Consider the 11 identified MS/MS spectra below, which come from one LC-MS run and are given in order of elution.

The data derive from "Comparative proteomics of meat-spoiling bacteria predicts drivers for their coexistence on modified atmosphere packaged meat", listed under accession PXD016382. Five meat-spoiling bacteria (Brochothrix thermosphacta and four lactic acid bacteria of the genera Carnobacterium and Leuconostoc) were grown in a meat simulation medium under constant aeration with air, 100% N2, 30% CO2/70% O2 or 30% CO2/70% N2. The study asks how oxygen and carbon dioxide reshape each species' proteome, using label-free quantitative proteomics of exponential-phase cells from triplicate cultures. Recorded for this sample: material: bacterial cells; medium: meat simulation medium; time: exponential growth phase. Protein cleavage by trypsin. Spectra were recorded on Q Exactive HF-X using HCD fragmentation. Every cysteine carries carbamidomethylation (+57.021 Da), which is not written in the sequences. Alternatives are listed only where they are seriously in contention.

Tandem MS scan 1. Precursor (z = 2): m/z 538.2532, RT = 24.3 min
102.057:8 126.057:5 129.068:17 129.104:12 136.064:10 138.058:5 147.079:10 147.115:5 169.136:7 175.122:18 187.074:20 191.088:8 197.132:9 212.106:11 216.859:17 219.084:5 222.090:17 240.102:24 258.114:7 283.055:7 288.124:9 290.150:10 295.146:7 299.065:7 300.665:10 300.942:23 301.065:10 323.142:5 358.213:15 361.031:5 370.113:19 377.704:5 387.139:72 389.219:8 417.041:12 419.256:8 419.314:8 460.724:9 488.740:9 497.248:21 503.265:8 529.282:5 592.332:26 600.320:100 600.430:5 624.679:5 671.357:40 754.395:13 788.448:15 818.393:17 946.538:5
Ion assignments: 102.057: a1+, 175.122: y1+, 191.088: internal M[Oxidation]A-CO, 212.106: internal PN, 219.084: internal M[Oxidation]A, 240.102: b2-H2O+, 258.114: b2+, 290.150: y2+, 300.665: y5++, 387.139: b3-H2O+, 389.219: y3+, 503.265: y4+, 600.320: y5+, 671.357: y6+, 754.395: y7-CH4SO+, 818.393: y7+
Top hit: EQM[Oxidation]APNVDR [confident]
Monoisotopic mass: 1074.4764 Da | Backbone bonds with an ion: 7 of 8 | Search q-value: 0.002 | Observed mass: 1074.492 Da

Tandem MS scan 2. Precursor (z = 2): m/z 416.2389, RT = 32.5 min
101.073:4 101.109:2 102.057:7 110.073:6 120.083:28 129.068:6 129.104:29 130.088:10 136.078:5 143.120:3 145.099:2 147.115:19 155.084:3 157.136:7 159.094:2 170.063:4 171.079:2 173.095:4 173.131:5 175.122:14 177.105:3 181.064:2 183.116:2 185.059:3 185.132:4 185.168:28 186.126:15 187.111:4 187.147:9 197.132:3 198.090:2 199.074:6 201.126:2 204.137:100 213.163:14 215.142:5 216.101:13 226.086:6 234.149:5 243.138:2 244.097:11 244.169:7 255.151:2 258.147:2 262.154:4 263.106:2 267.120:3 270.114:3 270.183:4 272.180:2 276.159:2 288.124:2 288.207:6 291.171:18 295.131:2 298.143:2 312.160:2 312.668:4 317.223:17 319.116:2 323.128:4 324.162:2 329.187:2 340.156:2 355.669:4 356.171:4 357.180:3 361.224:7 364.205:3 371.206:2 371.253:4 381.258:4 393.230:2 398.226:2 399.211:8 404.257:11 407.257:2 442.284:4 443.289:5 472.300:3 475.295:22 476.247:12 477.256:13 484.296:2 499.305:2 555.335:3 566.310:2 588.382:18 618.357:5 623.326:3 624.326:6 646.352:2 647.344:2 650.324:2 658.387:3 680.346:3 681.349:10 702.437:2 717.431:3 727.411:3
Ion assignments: 101.109: immonium K, 102.057: immonium E, 129.104: y1-H2O+, 130.088: y1-NH3+, 147.115: y1+, 216.101: a2+, 226.086: b2-H2O+, 234.149: y2+, 244.097: b2+, 258.147: internal IGS, 291.171: y3+, 329.187: a3+, 340.156: b3-NH3+, 357.180: b3+, 404.257: y4+, 475.295: y5+, 588.382: y6+, 717.431: y7+
Top hit: NELAIGSK [confident]
Monoisotopic mass: 830.4498 Da | Backbone bonds with an ion: 7 of 7 | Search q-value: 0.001 | Observed mass: 830.463 Da

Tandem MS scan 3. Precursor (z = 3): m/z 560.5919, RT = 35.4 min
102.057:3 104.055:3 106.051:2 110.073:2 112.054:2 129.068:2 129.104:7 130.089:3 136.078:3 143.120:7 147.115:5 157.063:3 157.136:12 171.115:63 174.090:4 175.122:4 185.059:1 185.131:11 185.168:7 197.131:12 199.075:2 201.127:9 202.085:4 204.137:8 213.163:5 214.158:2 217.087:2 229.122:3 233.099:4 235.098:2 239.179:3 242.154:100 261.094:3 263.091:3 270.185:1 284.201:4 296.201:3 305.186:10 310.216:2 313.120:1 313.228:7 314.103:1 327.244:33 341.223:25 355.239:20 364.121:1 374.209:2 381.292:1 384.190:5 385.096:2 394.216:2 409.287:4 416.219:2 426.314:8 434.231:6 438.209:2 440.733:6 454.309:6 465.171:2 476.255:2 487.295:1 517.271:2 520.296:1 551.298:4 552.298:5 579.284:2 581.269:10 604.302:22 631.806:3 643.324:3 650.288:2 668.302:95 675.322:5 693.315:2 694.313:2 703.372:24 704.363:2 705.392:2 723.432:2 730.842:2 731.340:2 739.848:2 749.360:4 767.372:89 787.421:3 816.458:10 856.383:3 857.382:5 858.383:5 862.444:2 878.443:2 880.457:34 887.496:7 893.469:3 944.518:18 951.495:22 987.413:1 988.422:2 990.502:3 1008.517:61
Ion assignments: 102.057: immonium E, 104.055: immonium M, 110.073: immonium H, 129.104: y1-H2O+, 130.089: y1-NH3+, 147.115: y1+, 174.090: a2+, 185.059: b2-NH3+, 202.085: b2+, 313.120: b3-H2O+, 314.103: b3-NH3+, 374.209: y4-CH4SO+, 394.216: y7++, 438.209: y4+, 487.295: y5-CH4SO+, 551.298: y5+, 631.806: y11++, 643.324: y12-CH4SO++, 675.322: y12++, 730.842: y13-H2O++, 731.340: y13-H2O++ M+1, 739.848: y13++, 787.421: y7+
Top hit: NSESCDSIHVLSGM[Oxidation]K [fairly confident]
Monoisotopic mass: 1678.7291 Da | Backbone bonds with an ion: 7 of 14 | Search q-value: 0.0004 | Observed mass: 1678.754 Da
Probably mixed in: IGALVSM[Oxidation]ETGK [z=2] - 171.115: b2+, 204.137: y2+, 242.154: b3+, 305.186: y3+, 355.239: b4+, 434.231: y4+, 454.309: b5+, 581.269: y5+, 668.302: y6+, 767.372: y7+, 880.457: y8+, 951.495: y9+, 1008.517: y10+

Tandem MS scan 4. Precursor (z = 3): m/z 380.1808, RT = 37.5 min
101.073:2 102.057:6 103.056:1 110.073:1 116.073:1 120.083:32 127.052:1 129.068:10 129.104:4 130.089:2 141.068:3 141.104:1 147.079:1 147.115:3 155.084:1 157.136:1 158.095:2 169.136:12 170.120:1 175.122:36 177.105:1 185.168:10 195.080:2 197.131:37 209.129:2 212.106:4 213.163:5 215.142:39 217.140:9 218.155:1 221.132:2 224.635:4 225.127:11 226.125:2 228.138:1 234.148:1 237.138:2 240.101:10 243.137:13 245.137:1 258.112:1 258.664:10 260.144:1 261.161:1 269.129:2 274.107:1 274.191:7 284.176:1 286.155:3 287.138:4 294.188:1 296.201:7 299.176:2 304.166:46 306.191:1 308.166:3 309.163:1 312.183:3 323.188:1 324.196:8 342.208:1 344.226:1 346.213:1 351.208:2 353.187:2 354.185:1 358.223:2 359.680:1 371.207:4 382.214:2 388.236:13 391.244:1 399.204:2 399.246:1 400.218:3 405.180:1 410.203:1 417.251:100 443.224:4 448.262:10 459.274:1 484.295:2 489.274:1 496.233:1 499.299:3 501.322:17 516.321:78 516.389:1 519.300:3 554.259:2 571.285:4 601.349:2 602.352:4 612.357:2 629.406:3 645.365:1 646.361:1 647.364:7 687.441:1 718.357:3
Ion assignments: 101.073: immonium Q, 110.073: immonium H, 120.083: immonium F, 158.095: y1-NH3+, 175.122: y1+, 177.105: a2+, 312.183: y2+, 359.680: y5++, 410.203: y6++, 443.224: y3+, 496.233: y8++, 554.259: y4-NH3+, 571.285: y4+, 718.357: y5+
Top hit: FGDTFQMHR [fairly confident]
Monoisotopic mass: 1137.5026 Da | Backbone bonds with an ion: 7 of 8 | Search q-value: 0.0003 | Observed mass: 1137.521 Da

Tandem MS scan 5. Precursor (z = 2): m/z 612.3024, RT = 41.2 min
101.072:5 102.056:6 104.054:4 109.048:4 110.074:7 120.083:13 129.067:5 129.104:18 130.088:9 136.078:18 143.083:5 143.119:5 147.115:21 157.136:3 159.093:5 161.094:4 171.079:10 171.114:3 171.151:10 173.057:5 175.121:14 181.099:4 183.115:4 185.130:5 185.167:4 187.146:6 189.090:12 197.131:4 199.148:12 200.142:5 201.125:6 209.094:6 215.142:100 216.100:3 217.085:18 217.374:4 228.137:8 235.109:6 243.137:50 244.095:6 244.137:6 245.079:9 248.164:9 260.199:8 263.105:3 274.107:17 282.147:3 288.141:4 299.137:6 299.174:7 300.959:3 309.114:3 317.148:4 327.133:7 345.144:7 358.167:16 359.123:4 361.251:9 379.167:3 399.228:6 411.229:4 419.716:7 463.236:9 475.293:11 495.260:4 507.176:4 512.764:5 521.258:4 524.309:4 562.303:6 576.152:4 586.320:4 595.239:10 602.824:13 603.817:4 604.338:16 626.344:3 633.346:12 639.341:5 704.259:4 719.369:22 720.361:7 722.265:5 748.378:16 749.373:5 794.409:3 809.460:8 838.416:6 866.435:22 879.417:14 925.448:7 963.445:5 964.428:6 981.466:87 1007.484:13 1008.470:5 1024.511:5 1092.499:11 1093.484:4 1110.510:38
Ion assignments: 102.056: immonium E, 120.083: immonium F, 129.104: y1-H2O+, 130.088: y1-NH3+, 147.115: y1+, 215.142: a2+, 216.100: internal NT, 217.085: internal ED-CO, 235.109: internal DF-CO, 243.137: b2+, 244.095: internal EN, 245.079: internal ED, 260.199: y2+, 263.105: internal DF, 327.133: internal ENT-H2O, 345.144: internal ENT, 358.167: b3+, 359.123: internal DEN, 361.251: y3+, 475.293: y4+, 507.176: internal EDFD, 586.320: y5-H2O+, 604.338: y5+, 719.369: y6+, 866.435: y7+, 963.445: y8-H2O+, 964.428: y8-NH3+, 981.466: y8+, 1092.499: y9-H2O+, 1093.484: y9-NH3+, 1110.510: y9+
Top hit: IEDFDENTLK [confident]
Monoisotopic mass: 1222.5717 Da | Backbone bonds with an ion: 9 of 9 | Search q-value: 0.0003 | Observed mass: 1222.590 Da

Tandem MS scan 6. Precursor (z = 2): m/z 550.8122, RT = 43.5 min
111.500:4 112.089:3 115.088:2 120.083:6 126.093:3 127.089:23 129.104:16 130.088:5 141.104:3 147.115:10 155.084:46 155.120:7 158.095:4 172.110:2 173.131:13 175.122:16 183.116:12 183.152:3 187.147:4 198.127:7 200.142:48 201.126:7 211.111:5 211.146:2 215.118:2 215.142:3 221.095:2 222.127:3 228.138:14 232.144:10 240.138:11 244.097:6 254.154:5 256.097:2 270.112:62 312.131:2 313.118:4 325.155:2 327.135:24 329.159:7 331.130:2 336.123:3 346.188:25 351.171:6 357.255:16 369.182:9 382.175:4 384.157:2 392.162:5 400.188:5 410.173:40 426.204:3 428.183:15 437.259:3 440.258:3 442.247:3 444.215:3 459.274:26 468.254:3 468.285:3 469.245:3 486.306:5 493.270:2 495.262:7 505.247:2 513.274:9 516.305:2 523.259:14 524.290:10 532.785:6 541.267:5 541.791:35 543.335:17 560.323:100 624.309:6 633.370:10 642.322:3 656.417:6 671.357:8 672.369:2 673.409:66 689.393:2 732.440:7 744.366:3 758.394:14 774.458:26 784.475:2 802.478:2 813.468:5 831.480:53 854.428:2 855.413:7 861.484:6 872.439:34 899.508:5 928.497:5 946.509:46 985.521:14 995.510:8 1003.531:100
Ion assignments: 120.083: immonium F, 129.104: y1-H2O+, 130.088: y1-NH3+, 147.115: y1+, 222.127: b2-H2O+, 240.138: b2+, 351.171: b3-H2O+, 357.255: y3+, 369.182: b3+, 440.258: a4+, 468.254: b4+, 468.285: y4-H2O+, 469.245: b8-NH3++, 633.370: y5+, 732.440: y6+, 744.366: b6+, 861.484: y7+
Top hit: [Gln->pyro-Glu]-QKEVFEPIK [fairly confident]
Monoisotopic mass: 1099.5914 Da | Backbone bonds with an ion: 5 of 8 | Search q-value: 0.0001 | Observed mass: 1099.610 Da
Probably mixed in: NLNSFSYVR [z=2] - 175.122: y1+, 228.138: b2+, 437.259: y3+, 524.290: y4+, 671.357: y5+, 758.394: y6+, 872.439: y7+, 985.521: y8+

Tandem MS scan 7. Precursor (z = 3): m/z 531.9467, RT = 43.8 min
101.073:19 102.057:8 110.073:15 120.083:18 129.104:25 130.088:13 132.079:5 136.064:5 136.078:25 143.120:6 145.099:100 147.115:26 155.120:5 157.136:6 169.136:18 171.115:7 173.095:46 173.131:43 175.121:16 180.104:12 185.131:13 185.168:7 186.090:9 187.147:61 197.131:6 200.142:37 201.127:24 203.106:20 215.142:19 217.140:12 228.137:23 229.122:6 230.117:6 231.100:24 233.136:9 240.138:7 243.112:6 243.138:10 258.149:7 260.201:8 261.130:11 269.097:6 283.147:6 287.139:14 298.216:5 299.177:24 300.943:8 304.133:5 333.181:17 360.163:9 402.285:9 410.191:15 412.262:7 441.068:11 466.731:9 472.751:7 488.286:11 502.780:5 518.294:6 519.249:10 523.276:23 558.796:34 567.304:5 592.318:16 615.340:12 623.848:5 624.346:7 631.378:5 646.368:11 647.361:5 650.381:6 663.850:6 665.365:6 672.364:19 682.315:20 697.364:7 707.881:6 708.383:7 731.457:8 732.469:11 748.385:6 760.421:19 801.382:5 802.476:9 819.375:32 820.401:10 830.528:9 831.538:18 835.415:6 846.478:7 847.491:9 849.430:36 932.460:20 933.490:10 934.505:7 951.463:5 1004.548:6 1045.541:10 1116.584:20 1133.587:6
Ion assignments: 102.057: immonium E, 129.104: y1-H2O+, 130.088: y1-NH3+, 147.115: y1+, 173.131: a2+, 201.127: b2+, 402.285: y3+, 502.780: y9++, 558.796: y10-NH3++, 567.304: y10++, 615.340: y11-NH3++, 623.848: y11++, 646.368: y5+, 665.365: y12-CH4SO++, 697.364: y12++, 835.415: b8+, 846.478: y7+, 1004.548: y9+, 1116.584: y10-NH3+, 1133.587: y10+
Top hit: SLM[Oxidation]IEASSIEDVRK [fairly confident]
Monoisotopic mass: 1592.8080 Da | Backbone bonds with an ion: 9 of 13 | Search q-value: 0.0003 | Observed mass: 1592.818 Da

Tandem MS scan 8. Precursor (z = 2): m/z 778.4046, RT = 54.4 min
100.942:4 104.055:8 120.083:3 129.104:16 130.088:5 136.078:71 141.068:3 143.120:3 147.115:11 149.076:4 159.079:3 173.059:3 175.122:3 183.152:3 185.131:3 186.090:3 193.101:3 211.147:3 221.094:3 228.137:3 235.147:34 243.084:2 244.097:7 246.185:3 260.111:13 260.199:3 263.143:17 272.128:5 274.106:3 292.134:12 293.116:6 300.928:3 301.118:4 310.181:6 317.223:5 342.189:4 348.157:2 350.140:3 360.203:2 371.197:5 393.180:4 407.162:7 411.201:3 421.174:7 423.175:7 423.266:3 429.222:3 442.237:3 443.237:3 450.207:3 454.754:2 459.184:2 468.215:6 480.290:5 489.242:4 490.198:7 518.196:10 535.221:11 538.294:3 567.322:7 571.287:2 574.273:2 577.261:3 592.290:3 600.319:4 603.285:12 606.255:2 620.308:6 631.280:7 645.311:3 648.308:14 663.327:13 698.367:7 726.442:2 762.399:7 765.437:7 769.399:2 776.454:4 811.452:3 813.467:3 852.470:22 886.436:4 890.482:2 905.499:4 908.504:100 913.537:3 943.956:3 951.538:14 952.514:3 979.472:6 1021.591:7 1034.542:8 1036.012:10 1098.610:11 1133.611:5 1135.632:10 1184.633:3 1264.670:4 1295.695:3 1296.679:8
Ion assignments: 104.055: immonium M, 129.104: y1-H2O+, 130.088: y1-NH3+, 136.078: immonium Y, 147.115: y1+, 183.152: internal IP-CO, 193.101: internal GY-CO, 211.147: internal IP, 221.094: internal GY, 228.137: internal NI, 244.097: internal EN, 246.185: y2+, 292.134: b3+, 293.116: internal YE, 317.223: y3+, 342.189: internal PIM, 350.140: internal GYE, 393.180: a4+, 407.162: internal YEN, 421.174: b4+, 429.222: internal PIMS, 454.754: y8++, 480.290: y4+, 518.196: b5-NH3+, 535.221: b5+, 567.322: y5+, 592.290: internal PIMSY, 631.280: b6-NH3+, 648.308: b6+, 663.327: internal PIMSYA, 698.367: y6+, 769.399: precursor-H2O++, 811.452: y7+, 908.504: y8+, 1021.591: y9+, 1135.632: y10+, 1264.670: y11+
Top hit: AGYENIPIMSYAVK [confident]
Monoisotopic mass: 1554.7752 Da | Backbone bonds with an ion: 11 of 13 | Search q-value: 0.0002 | Observed mass: 1554.795 Da
Probably mixed in: SADGQFVSGGSILYR [z=2] - 159.079: b2+, 175.122: y1+, 274.106: b3+, 765.437: y7+, 852.470: y8+, 951.538: y9+, 1098.610: y10+

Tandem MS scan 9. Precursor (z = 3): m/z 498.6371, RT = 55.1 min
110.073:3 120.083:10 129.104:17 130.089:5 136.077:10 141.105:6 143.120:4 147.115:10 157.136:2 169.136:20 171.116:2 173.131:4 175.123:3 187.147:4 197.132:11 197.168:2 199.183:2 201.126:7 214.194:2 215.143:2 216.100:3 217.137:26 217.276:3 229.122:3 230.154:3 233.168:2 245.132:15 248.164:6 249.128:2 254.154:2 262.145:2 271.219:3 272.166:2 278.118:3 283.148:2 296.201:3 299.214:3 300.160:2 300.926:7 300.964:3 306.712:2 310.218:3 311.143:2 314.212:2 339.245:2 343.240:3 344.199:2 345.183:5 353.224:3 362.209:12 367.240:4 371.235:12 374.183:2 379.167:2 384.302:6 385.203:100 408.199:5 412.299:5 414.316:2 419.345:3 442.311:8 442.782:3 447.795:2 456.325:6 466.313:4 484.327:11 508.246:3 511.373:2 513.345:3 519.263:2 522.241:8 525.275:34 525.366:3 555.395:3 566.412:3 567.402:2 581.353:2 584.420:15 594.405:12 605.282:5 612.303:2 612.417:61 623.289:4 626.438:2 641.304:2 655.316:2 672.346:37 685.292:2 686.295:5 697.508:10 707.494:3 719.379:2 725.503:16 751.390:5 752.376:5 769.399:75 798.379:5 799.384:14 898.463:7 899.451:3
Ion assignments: 120.083: immonium F, 129.104: y1-H2O+, 130.089: y1-NH3+, 136.077: immonium Y, 143.120: internal LG-CO, 147.115: y1+, 171.116: internal LG, 173.131: internal TV-CO, 187.147: internal IT-CO, 197.132: internal IT-H2O, 201.126: internal TV, 214.194: a2+, 215.143: internal IT, 216.100: internal NT, 217.137: internal PF-CO, 230.154: y2-H2O+, 245.132: internal PF, 248.164: y2+, 278.118: internal YN, 283.148: internal FY-CO, 296.201: internal ITV-H2O, 306.712: b6++, 311.143: internal FY, 314.212: internal ITV, 343.240: b3+, 344.199: y3-H2O+, 345.183: y3-NH3+, 362.209: y3+, 371.235: internal TVLG, 379.167: internal YNT, 385.203: y6++, 408.199: internal PFY, 414.316: a4+, 442.311: b4+, 508.246: y4-NH3+, 522.241: internal PFYN, 525.275: y4+, 555.395: b5+, 584.420: a6+, 594.405: b6-H2O+, 612.417: b6+, 623.289: internal PFYNT, 655.316: y5-NH3+, 672.346: y5+, 697.508: a7+, 707.494: b7-H2O+, 725.503: b7+, 751.390: y6-H2O+, 752.376: y6-NH3+, 769.399: y6+
Top hit: KITVLGIPFYNTK [confident]
Monoisotopic mass: 1492.8654 Da | Backbone bonds with an ion: 10 of 12 | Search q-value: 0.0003 | Observed mass: 1492.889 Da

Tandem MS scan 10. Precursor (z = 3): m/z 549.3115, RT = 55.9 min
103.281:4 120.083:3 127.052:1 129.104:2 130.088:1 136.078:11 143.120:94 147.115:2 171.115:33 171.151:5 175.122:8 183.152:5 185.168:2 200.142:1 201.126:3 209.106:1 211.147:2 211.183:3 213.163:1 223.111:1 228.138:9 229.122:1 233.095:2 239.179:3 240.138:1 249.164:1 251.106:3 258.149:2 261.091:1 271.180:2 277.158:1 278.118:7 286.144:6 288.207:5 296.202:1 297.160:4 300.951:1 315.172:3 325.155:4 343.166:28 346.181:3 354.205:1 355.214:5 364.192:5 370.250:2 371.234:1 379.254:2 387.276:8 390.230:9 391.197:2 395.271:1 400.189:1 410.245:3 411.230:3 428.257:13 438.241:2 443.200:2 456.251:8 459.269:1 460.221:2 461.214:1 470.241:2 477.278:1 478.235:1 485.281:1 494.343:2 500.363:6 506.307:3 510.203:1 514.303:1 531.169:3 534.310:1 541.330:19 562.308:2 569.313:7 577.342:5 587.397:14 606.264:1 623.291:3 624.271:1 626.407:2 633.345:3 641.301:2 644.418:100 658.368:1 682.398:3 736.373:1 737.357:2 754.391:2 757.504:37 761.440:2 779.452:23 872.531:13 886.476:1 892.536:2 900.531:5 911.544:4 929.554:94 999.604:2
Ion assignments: 129.104: y1-H2O+, 130.088: y1-NH3+, 136.078: immonium Y, 147.115: y1+, 200.142: y2-H2O+, 201.126: y2-NH3+, 261.091: b2-NH3+, 278.118: b2+, 355.214: y3+, 390.230: y7++, 460.221: b4-H2O+, 461.214: b4-NH3+, 470.241: y4+, 478.235: b4+, 569.313: y5+, 623.291: b5-H2O+, 624.271: b5-NH3+, 641.301: b5+, 682.398: y6+, 736.373: b6-H2O+, 737.357: b6-NH3+, 754.391: b6+, 761.440: y7-H2O+, 779.452: y7+, 892.536: y8+
Top hit: YNISYIIPIVDHAK [fairly confident]
Monoisotopic mass: 1644.8875 Da | Backbone bonds with an ion: 10 of 13 | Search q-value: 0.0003 | Observed mass: 1644.913 Da

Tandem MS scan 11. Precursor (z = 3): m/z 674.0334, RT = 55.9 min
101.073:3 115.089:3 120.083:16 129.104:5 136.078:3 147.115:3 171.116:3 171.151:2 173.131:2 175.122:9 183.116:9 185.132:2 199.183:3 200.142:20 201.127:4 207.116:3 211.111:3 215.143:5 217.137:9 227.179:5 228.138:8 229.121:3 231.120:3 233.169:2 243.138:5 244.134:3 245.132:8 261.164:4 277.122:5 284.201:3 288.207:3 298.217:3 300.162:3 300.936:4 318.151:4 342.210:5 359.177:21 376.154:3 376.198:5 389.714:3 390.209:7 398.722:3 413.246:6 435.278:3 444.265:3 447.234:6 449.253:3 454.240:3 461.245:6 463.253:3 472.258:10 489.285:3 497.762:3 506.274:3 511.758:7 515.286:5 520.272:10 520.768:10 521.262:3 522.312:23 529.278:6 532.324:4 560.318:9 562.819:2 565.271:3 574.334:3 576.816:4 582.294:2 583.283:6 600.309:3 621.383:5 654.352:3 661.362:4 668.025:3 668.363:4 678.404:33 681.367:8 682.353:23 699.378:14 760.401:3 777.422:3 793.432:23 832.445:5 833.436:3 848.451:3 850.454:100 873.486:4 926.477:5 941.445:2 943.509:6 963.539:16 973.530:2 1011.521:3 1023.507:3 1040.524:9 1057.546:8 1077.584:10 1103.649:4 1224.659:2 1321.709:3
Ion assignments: 101.073: a1+, 120.083: immonium F, 171.116: internal IG, 175.122: y1+, 200.142: a2+, 201.127: internal EV-CO, 211.111: b2-NH3+, 217.137: internal PF-CO, 228.138: b2+, 229.121: internal EV, 233.169: internal FI-CO, 244.134: internal DK, 245.132: internal PF, 261.164: internal FI, 288.207: y2+, 359.177: internal PFN, 389.714: b7-H2O++, 390.209: b7-NH3++, 398.722: b7++, 435.278: y3+, 454.240: b4-NH3+, 463.253: b8-H2O++, 472.258: b8++, 520.272: b9-H2O++, 520.768: b9-NH3++, 522.312: y4+, 529.278: b9++, 576.816: b10-H2O++, 582.294: b5-H2O+, 583.283: b5-NH3+, 600.309: b5+, 621.383: y5+, 661.362: y12++, 668.025: precursor-H2O+++, 668.363: precursor-H2O+++ M+1, 678.404: y6+, 681.367: b6-H2O+, 682.353: b6-NH3+, 699.378: b6+, 793.432: y7+, 832.445: y8-H2O+, 833.436: y8-NH3+, 850.454: y8+, 926.477: b8-NH3+, 943.509: b8+, 963.539: y9+, 1040.524: b9-NH3+, 1057.546: b9+, 1077.584: y10+, 1224.659: y11+, 1321.709: y12+
Top hit: QVDKEVPFNIGDGVSFIR [confident]
Monoisotopic mass: 2019.0425 Da | Backbone bonds with an ion: 14 of 17 | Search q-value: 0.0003 | Observed mass: 2019.078 Da